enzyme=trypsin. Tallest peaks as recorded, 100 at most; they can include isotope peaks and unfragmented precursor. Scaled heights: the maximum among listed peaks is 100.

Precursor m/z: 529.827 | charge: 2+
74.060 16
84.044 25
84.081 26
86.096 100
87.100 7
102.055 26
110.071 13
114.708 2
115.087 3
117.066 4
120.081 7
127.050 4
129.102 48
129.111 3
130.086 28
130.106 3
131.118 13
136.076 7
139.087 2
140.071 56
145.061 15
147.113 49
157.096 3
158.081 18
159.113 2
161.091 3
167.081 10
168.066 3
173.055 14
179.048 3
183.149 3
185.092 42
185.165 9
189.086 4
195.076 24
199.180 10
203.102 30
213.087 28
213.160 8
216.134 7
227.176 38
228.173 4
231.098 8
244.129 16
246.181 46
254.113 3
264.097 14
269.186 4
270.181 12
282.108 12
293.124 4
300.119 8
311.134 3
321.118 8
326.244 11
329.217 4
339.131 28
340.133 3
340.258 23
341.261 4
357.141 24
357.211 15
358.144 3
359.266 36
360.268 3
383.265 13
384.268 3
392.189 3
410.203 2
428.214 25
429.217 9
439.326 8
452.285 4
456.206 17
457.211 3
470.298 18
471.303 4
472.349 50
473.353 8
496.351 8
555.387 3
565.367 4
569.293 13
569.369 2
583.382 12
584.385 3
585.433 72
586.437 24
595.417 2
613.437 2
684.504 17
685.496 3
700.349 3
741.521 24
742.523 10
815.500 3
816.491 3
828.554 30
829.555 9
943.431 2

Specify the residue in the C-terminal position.
K, lysine.

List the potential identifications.
ETSGVILLVK 99%

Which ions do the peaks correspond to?
- 74.060: T immonium
- 84.044: E-H2O immonium
- 84.081: K-NH3 immonium
- 86.096: L/I immonium
- 87.100: L/I immonium iso1
- 102.055: a1
- 117.066: internal SG-CO
- 127.050: internal SG-H2O
- 129.102: y1-H2O
- 130.086: y1-NH3
- 130.106: y1-H2O iso1
- 145.061: internal SG
- 147.113: y1
- 157.096: internal GV
- 161.091: internal TS-CO
- 185.165: internal VI-CO
- 189.086: internal TS
- 199.180: internal IL-CO
- 203.102: a2
- 213.087: b2-H2O
- 213.160: internal VI
- 227.176: internal IL
- 228.173: y2-H2O
- 231.098: b2
- 244.129: internal SGV
- 246.181: y2
- 270.181: internal GVI
- 300.119: b3-H2O
- 326.244: internal VIL
- 340.258: internal ILL
- 341.261: internal ILL iso1
- 357.141: b4-H2O
- 357.211: internal SGVI
- 358.144: b4-H2O iso1
- 359.266: y3
- 360.268: y3 iso1
- 383.265: internal GVIL
- 384.268: internal GVIL iso1
- 439.326: internal VILL
- 456.206: b5-H2O
- 457.211: b5-H2O iso1
- 472.349: y4
- 473.353: y4 iso1
- 569.293: b6-H2O
- 585.433: y5
- 586.437: y5 iso1
- 684.504: y6
- 741.521: y7
- 742.523: y7 iso1
- 828.554: y8
- 829.555: y8 iso1

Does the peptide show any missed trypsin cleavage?
None.